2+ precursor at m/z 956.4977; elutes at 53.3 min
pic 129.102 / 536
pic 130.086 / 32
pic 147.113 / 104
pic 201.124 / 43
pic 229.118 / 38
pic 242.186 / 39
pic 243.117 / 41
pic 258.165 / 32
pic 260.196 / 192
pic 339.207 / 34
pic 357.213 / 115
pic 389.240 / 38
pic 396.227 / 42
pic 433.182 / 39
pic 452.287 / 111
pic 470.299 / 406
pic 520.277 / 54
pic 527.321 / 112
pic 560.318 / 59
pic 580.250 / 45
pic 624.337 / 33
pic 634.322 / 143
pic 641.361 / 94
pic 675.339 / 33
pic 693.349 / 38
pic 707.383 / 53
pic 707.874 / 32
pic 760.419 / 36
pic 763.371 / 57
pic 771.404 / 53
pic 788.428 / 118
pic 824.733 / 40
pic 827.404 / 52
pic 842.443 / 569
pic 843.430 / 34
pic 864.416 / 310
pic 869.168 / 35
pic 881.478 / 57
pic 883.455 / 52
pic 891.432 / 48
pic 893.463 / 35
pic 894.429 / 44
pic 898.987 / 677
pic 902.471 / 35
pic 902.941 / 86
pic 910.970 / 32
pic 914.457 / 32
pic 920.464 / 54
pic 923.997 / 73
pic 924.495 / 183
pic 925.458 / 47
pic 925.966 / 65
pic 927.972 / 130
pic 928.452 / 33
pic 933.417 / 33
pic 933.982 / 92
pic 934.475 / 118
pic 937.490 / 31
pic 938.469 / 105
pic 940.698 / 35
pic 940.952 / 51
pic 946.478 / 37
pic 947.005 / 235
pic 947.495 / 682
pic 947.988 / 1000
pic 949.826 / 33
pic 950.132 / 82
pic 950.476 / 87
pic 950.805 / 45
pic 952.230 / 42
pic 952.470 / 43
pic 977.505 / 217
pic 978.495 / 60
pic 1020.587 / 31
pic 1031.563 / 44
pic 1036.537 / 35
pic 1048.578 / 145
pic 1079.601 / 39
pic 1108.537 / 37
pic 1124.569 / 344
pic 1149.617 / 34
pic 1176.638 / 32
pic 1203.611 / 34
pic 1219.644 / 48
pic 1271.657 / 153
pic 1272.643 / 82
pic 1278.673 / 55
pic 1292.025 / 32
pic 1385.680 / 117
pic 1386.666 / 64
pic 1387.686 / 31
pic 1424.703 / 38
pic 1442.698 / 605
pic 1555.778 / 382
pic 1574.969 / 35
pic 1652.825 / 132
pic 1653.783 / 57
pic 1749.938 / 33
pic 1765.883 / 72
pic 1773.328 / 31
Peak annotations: 129.10: y1-H2O, 130.09: y1-NH3, 147.11: y1, 201.12: a2, 229.12: b2, 242.19: y2-H2O, 260.20: y2, 339.21: b3-H2O, 357.21: b3, 389.24: y3, 452.29: b4-H2O, 470.30: b4, 520.28: y4, 527.32: b5, 624.34: b6-NH3, 634.32: y5, 641.36: b6, 693.35: y11++, 763.37: y6, 771.40: b7-NH3, 788.43: b7, 842.44: y14++, 864.42: y7, 883.46: b15++, 898.99: y15++, 947.50: p-H2O++, 947.99: p-NH3++, 977.51: y8, 1020.59: a9, 1031.56: b9-NH3, 1048.58: b9, 1124.57: y9, 1149.62: b10, 1271.66: y10, 1278.67: b11, 1385.68: y11, 1424.70: y12-H2O, 1442.70: y12, 1555.78: y13, 1652.83: b14, 1765.88: b15
Best hit: DLKLGNFFITENMELK
How sure: 99%
Competing matches: nothing close
Elemental formula: C87H138N20O26S | Theoretical neutral mass: 1910.9812 Da | Precursor error: -0.2 ppm | Matched intensity: 71% | Neutral mass: 1910.981 Da | Residues whose order the peaks leave open: none

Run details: The experiment used HCD for fragmentation. No biological sample was used; the peptides were synthesised.